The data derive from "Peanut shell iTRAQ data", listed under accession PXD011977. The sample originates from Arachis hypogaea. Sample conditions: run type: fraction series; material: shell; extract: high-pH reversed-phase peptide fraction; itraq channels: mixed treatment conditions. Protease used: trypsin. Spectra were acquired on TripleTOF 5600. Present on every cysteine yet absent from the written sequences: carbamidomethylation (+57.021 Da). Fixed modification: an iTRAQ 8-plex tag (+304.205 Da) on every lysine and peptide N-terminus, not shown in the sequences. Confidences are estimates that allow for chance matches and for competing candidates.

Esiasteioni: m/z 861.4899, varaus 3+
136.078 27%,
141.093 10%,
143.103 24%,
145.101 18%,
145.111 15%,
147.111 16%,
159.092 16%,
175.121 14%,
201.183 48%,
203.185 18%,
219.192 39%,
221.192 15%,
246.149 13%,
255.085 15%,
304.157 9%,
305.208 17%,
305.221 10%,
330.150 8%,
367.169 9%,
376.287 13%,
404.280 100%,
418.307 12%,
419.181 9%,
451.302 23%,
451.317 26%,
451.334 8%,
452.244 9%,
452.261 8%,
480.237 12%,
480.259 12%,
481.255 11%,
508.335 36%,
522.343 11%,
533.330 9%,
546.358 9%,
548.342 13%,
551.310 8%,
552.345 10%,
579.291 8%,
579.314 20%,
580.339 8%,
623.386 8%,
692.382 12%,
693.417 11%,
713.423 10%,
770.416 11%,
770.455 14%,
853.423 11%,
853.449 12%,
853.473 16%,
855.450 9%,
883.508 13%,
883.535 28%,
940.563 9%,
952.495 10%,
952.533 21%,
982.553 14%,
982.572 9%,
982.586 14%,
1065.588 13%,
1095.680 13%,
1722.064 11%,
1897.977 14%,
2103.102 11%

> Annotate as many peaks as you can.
[(136.078, "Imm-Y"), (376.287, "a1"), (404.280, "b1"), (451.317, "y1"), (508.335, "y2"), (579.314, "internal PPN[Deamidated]GLV"), (713.423, "b4"), (853.449, "y5"), (883.508, "b6"), (952.533, "y6"), (982.586, "b7"), (1095.680, "b8")]

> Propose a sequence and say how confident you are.
1) VPPN[Deamidated]GLVLYTGTIVTEDGK, 95%